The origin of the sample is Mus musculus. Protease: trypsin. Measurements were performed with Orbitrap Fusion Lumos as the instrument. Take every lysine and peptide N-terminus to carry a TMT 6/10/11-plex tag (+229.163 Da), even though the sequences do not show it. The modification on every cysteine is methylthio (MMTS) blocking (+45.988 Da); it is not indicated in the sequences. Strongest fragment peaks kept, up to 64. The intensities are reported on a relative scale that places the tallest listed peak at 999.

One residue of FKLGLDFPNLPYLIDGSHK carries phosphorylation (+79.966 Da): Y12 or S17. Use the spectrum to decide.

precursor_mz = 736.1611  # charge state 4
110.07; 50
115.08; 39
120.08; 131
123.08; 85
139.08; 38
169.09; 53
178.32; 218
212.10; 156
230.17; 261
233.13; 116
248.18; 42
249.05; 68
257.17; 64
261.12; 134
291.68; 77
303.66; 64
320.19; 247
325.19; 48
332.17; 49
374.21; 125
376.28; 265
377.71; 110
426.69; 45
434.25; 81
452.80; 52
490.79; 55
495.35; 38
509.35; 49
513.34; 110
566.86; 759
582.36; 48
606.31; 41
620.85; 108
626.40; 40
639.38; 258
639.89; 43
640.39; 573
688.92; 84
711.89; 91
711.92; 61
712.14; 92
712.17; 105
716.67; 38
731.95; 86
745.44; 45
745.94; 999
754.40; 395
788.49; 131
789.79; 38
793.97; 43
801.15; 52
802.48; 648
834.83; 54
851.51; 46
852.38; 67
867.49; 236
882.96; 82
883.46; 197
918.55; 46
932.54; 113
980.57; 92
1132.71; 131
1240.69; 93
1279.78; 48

The modification lies on S17, hence FKLGLDFPNLPYLIDGS(+79.97)HK. y5²⁺ at 426.69, y5 at 852.38 and b12²⁺ at 932.54 will fit S17 but will not fit Y12.

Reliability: almost certain
Peaks accounted for: 745.94 b9²⁺; 566.86 b6²⁺; 802.48 b10²⁺; 640.39 b7²⁺; 754.40 y5-H3PO4; 376.28 y1; 230.17 cleaved tag; 639.38 y4-H3PO4; 320.19 y4-H3PO4²⁺; 867.49 y6-H3PO4; 212.10 int(PN); 261.12 int(PY); 120.08 imm F; 1132.71 b6; 374.21 int(LPY); 233.13 int(PY-CO); 932.54 b12²⁺; 377.71 y5-H3PO4²⁺; 513.34 y2; 620.85 y9-H3PO4²⁺; 1240.69 y9-H3PO4; 980.57 y7-H3PO4; 688.92 b8²⁺; 434.25 y6-H3PO4²⁺; 291.68 y3-H3PO4²⁺; 852.38 y5; 257.17 y2²⁺; 490.79 y7-H3PO4²⁺; 452.80 b4²⁺; 110.07 imm H; 509.35 b5²⁺; 582.36 y3-H3PO4; 1279.78 b7; 325.19 int(PNL); 426.69 y5²⁺; 793.97 b10-NH3²⁺